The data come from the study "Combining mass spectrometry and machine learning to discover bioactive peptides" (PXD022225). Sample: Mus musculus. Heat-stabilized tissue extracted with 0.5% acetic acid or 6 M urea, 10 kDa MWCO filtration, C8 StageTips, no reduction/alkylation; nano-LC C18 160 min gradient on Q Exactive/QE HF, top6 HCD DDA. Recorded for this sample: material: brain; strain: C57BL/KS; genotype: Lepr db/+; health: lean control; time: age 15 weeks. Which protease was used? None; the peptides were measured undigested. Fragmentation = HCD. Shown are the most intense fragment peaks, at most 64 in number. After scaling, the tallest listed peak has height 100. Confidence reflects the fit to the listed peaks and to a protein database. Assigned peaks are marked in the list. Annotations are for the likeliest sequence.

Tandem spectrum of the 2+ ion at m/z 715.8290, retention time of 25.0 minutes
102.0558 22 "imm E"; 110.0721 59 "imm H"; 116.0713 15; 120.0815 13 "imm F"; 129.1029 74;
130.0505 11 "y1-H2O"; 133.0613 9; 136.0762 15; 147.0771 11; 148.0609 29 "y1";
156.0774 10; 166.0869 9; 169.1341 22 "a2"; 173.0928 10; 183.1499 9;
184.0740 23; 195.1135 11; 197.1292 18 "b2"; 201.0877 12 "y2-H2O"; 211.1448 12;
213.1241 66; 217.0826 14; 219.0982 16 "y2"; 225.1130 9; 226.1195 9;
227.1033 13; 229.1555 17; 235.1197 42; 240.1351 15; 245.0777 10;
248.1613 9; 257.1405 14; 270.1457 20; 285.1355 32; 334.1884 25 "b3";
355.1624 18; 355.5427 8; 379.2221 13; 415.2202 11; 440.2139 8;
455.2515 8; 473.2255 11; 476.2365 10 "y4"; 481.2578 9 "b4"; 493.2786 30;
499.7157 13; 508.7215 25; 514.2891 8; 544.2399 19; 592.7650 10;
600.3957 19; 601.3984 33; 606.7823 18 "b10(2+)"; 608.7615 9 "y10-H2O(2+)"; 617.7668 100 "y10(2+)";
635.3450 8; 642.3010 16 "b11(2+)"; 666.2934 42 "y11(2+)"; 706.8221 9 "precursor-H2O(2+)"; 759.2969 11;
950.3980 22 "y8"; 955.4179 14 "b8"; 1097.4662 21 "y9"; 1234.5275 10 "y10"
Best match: VPHFSEEEKEAE
Reliability: 99%
Runners-up: none found
PTMs: none
Mass error: +5.1 ppm
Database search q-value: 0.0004
Source protein: Neuroendocrine protein 7B2 (Scg5, P12961)
Residues: 201-212
Observed mass: 1429.643 Da